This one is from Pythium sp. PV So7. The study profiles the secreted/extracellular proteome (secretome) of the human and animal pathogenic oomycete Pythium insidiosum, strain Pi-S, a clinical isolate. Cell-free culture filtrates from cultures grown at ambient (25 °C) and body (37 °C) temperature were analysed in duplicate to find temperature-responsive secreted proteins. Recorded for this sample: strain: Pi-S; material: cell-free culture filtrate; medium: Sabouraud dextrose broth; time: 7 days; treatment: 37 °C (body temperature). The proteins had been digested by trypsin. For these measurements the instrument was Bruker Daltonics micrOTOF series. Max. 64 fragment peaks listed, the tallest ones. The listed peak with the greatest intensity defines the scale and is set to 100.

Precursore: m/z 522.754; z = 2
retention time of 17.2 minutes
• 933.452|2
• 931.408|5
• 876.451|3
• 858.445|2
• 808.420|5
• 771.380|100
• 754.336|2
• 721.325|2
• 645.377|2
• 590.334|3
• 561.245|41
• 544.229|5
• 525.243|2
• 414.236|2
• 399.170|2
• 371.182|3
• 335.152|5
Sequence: LC(+57.02)PIPEC(+57.02)R (0.99)
PTMs: carbamidomethylation on C2 and carbamidomethylation on C7
Share of listed intensity explained: 86%
Source protein: Elicitin-like protein (P43SY_008739, A0AAD5Q5R9)
Neutral mass: 1043.493 Da
Order not shown by the fragments: P5-E6, C7-R8
Fragment assignments: y2 at 335.152, b3 at 371.182, y4-NH3 at 544.229, y4 at 561.245, y6 at 771.380, y7 at 931.408